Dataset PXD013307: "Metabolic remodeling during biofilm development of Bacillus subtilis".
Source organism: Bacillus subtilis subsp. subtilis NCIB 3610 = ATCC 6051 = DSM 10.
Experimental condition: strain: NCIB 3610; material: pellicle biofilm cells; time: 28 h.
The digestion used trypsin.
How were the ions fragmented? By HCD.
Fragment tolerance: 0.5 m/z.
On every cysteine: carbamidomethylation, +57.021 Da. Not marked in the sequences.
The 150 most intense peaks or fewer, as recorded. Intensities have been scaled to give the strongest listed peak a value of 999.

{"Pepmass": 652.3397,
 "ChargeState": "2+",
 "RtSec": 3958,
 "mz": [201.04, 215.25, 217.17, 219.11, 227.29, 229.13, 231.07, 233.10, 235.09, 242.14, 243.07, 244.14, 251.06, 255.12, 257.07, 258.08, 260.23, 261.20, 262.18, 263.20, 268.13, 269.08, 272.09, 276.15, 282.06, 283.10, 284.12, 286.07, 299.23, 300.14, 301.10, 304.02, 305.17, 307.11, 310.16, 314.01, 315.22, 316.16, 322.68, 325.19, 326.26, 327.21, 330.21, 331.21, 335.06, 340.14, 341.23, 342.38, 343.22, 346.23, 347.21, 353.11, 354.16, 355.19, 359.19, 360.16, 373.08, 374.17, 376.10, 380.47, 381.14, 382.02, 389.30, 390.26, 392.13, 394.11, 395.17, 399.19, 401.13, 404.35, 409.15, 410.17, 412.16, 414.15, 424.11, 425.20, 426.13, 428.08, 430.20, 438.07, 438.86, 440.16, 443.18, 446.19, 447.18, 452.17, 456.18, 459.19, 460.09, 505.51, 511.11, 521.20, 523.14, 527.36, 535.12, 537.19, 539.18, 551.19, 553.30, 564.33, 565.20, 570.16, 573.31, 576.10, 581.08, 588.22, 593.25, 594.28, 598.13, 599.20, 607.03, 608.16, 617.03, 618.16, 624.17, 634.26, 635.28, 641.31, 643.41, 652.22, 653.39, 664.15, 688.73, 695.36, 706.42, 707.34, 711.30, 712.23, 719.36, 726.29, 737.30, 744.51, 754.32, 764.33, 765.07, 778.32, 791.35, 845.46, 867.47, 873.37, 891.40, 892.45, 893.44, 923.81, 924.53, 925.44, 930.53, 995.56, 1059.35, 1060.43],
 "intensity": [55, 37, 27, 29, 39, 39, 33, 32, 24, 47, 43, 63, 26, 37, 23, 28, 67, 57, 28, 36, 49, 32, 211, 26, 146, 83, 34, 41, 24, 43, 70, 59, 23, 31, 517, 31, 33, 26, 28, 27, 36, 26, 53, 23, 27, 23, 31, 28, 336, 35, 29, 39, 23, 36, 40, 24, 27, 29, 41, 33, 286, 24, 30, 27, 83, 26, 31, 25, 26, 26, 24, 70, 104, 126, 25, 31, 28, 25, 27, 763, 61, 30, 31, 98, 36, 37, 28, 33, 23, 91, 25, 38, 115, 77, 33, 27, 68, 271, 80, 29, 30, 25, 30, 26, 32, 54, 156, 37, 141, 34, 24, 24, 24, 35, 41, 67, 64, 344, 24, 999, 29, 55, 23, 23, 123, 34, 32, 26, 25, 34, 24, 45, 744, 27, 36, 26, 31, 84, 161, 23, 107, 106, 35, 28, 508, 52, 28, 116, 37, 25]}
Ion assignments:
* 242.14 = y2-H2O
* 260.23 = y2
* 341.23 = y3-H2O
* 359.19 = y3
* 394.11 = b4-H2O
* 412.16 = b4
* 446.19 = y4
* 447.18 = y4 13C
* 539.18 = y9++
* 581.08 = b5-NH3
* 593.25 = y5
* 594.28 = y5 13C
* 598.13 = b5
* 599.20 = b5 13C
* 706.42 = y6
* 707.34 = y6 13C
* 711.30 = b6
* 892.45 = y7
* 893.44 = y7 13C
Putative IDs:
* (pyro)-QDGQWLFSVLK (prob. 99%)
Elemental formula: C62H90N14O17
Theoretical neutral mass: 1302.6608 Da
Mass error: +3.1 ppm
Matched intensity: 11%
Cleavages seen: 7 of 10
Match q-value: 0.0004
Protein: Uncharacterized RNA pseudouridine synthase YhcT (yhcT, P54604)
Protein positions: 16-26
Precursor neutral mass: 1302.665 Da